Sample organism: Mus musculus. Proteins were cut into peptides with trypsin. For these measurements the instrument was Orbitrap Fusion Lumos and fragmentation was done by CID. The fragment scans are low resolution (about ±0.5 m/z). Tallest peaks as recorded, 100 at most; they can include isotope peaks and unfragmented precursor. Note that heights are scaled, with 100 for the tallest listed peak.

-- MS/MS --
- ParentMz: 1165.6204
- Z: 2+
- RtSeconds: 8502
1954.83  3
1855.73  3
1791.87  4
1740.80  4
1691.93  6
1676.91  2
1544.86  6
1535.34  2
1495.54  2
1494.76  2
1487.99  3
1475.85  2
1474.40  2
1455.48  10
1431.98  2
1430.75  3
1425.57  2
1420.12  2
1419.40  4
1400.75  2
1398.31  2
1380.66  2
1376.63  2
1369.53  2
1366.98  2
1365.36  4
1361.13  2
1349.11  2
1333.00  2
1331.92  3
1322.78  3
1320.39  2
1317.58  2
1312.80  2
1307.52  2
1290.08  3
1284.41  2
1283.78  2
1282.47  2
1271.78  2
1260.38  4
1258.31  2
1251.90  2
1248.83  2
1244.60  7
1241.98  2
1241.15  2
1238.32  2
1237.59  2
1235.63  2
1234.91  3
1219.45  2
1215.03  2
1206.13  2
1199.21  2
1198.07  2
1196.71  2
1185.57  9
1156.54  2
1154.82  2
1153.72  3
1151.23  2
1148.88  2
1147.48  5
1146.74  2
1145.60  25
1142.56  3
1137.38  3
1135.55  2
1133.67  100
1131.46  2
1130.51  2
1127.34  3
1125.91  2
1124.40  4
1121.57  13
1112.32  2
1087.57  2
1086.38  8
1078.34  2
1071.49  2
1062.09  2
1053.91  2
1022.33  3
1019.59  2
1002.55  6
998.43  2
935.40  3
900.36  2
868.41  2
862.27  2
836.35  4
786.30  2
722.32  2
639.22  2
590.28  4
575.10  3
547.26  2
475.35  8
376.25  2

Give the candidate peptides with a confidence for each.
- [TMT6plex]-M[Oxidation]YVFGGWVPLVMDDVK[TMT6plex] (firm)

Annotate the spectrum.
376.25	y1
475.35	y2
590.28	y3
639.22	b3
786.30	b4
836.35	y5
935.40	y6
1086.38	b7
1087.57	b7+i
1145.60	y8
1146.74	y8+i
1185.57	b8
1244.60	y9
1430.75	y10
1494.76	b11
1544.86	y12
1691.93	y13
1740.80	b13
1855.73	b14
1954.83	b15

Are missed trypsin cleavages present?
None.

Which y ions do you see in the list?
y1, y2, y3, y5, y6, y8, y9, y10, y12 and y13.